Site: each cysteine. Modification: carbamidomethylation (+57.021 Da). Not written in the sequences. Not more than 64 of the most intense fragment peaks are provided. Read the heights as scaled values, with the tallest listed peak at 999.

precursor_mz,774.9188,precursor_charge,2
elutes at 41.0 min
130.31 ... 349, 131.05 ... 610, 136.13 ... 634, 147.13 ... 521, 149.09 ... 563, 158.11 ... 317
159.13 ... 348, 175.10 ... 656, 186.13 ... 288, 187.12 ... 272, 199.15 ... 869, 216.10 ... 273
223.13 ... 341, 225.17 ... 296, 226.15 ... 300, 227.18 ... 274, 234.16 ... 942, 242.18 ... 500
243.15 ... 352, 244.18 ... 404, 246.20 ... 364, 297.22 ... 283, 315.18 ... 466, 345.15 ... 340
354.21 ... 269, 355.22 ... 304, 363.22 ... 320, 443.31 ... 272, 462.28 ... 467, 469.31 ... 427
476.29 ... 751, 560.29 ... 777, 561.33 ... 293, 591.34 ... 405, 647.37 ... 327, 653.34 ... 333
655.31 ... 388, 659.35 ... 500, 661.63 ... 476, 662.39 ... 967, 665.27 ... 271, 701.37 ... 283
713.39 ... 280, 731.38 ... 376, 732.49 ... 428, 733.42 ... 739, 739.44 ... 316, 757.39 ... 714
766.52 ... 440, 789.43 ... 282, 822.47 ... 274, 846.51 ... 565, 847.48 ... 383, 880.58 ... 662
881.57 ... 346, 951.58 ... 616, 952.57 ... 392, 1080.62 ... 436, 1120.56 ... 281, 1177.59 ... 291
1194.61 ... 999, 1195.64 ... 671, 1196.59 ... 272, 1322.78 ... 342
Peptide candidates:
  ILKNEAFAADLESK	confident
Mods: none
Molecular formula: C69H113N17O23
Mass error: +2.3 ppm
Share of listed intensity explained: 41%
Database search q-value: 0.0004
From protein: Dynein heavy chain, putative (Tb03.27F10.490, Q57WX6)
Protein's organism: Trypanosoma brucei
Neutral mass: 1547.823 Da
Peak annotations: 147.13 (y1), 199.15 (a2), 216.10 (y2-18), 227.18 (b2), 234.16 (y2), 355.22 (b3), 363.22 (y3), 469.31 (b4), 476.29 (y4), 591.34 (y5), 662.39 (y6), 733.42 (y7), 880.58 (y8), 881.57 (y8 13C), 951.58 (y9), 952.57 (y9 13C), 1080.62 (y10), 1177.59 (y11-17), 1194.61 (y11), 1195.64 (y11 13C), 1322.78 (y12)

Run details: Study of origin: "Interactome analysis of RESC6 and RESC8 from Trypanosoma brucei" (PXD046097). Material from Trypanosoma brucei was analysed. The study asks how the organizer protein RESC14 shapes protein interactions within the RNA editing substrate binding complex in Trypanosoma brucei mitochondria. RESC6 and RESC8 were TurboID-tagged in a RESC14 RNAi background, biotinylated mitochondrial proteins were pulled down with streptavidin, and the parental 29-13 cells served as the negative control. Experimental condition: strain: procyclic form 29-13; material: mitochondrial extract; extract: streptavidin pulldown of biotinylated proteins; genotype: parental (no TurboID). For digestion, trypsin was used. Data were collected with HCD fragmentation on Orbitrap Fusion Lumos. MS2 resolution: low (0.5 m/z tolerance).